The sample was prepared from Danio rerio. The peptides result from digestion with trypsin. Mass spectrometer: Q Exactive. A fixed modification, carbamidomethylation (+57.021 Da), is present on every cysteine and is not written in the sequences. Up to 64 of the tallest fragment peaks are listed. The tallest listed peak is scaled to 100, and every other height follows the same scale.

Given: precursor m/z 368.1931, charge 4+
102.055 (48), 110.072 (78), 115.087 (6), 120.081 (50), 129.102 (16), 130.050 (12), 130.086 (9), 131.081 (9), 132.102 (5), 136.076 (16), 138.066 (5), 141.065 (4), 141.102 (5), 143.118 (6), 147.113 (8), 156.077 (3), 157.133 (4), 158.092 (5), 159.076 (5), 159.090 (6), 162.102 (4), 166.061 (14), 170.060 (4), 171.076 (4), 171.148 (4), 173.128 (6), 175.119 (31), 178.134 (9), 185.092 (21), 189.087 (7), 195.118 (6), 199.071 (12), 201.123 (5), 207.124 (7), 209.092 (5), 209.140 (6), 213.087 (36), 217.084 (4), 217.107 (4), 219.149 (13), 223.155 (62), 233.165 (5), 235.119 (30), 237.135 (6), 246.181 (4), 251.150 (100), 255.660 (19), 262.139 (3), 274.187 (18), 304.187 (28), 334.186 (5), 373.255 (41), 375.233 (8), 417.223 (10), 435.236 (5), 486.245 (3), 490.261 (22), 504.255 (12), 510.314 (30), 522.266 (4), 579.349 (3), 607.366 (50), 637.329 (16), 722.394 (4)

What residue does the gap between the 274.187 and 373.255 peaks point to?
It works out to 99.068, which fits valine (V) (residue mass 99.068).

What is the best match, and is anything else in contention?
HLPSSEPDPHVVR
ID confidence: 99%
Other candidates: -

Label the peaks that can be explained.
251.150 (b2), 110.072 (H immonium), 223.155 (a2), 607.366 (y5), 102.055 (E immonium), 373.255 (y3), 213.087 (internal-PD), 175.119 (y1), 235.119 (internal-PH), 510.314 (y4), 304.187 (y5^2+), 185.092 (internal-PS), 255.660 (y4^2+), 274.187 (y2), 199.071 (internal-SE-H2O), 504.255 (b5-H2O), 417.223 (b4-H2O), 207.124 (internal-PH-CO), 189.087 (internal-SE-CO), 237.135 (internal-HV), 209.140 (internal-HV-CO), 435.236 (b4), 334.186 (internal-PHV), 158.092 (y1-NH3), 217.084 (internal-SE), 522.266 (b5), 722.394 (y6)

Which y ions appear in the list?
y1, y2, y3, y4, y5 and y6.

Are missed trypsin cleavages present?
Missed sites: 0.